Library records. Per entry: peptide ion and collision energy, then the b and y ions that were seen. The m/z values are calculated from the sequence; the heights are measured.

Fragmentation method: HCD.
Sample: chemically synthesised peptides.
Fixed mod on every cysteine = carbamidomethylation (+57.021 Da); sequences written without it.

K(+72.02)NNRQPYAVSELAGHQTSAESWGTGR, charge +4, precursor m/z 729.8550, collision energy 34
175.119 70 y1
232.140 10 y2
293.159 12 b4++
315.166 19 b2
332.164 22 y6++
333.188 8 y3
357.188 58 b5++
390.210 75 y4
405.714 30 b6++
487.246 24 b7++
522.765 54 b8++
572.299 17 b9++
576.289 31 y5
585.310 14 b4
658.803 28 y12++
663.321 61 y6
687.313 29 y13++
713.369 100 b5
722.832 21 y14++
779.374 40 y15++
792.363 24 y7
843.895 11 y16++
863.401 14 y8
887.411 100 y17++
906.099 12 y25+++
936.945 31 y18++
950.433 47 y9
972.464 54 y19++
973.485 47 b7
1027.506 16 b18++
1044.522 57 b8
1051.480 87 y10
1143.591 15 b9
1179.539 66 y11
1316.598 14 y12
1373.619 33 y13
1444.656 21 y14

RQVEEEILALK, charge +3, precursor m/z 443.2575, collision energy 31
147.113 85 y1
222.663 3 y4++
260.197 44 y2
279.205 8 y5++
285.167 45 b2
321.664 2 b5++
331.234 53 y3
384.235 60 b3
386.185 1 b6++
442.727 6 b7++
513.278 52 b4
557.402 34 y5
591.330 1 b10++
642.321 52 b5
686.445 24 y6
771.363 100 b6
815.487 20 y7
884.447 12 b7
944.530 4 y8
997.531 2 b8

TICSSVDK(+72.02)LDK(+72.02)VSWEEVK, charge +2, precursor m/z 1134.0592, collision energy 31
147.113 26 y1
215.139 23 b2
246.181 21 y2
375.170 1 b3
462.202 1 b4
504.266 31 y4
690.346 19 y5
752.898 5 y11++
763.329 1 b7
777.378 100 y6
810.412 2 y12++
876.446 25 y7
903.462 3 y14++
1076.562 30 y8
1191.589 51 y9
1304.673 35 y10
1504.789 15 y11
1577.773 1 b13
1619.816 28 y12
1718.885 4 y13
1763.852 2 b14
1805.917 10 y14
1892.949 4 y15

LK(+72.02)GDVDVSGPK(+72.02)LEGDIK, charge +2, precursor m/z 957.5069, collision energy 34
147.113 29 y1
260.197 24 y2
314.207 60 b2
371.229 25 b3
432.245 33 y4
472.240 13 b9++
486.256 45 b4
561.288 25 y5
585.324 11 b5
674.372 28 y6
700.351 18 b6
971.541 29 y8
1028.562 73 y9
1115.594 100 y10
1214.663 32 y11
1329.690 61 y12
1428.758 25 y13
1600.807 74 y15

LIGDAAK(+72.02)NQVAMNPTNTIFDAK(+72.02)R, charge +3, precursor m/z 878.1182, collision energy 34
175.119 77 y1
227.175 26 b2
284.197 11 b3
375.235 6 y2
399.224 10 b4
446.272 69 y3
470.261 9 b5
492.261 10 b9++
541.298 8 b6
541.796 10 b10++
561.299 37 y4
708.367 100 y5
741.414 20 b7
983.516 24 b9
1082.584 15 b10
1129.560 35 b21++

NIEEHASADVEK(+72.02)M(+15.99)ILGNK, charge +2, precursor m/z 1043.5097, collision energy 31
147.113 43 y1
228.134 33 b2
261.156 22 y2
318.177 58 y3
431.261 100 y4
486.219 22 b4
544.345 69 y5
623.278 81 b5
691.381 25 y6
694.315 49 b6
771.841 34 b13++
781.348 54 b7
891.497 40 y7
929.946 12 y16++
967.412 20 b9
970.457 12 b17++
986.488 10 y17++
1020.539 14 y8
1066.480 20 b10
1119.608 12 y9
1195.523 24 b11
1234.635 10 y10
1305.672 10 y11
1392.704 39 y12
1463.741 15 y13
1542.674 13 b13
1600.800 3 y14
1655.758 26 b14
1768.842 13 b15
1825.864 7 b16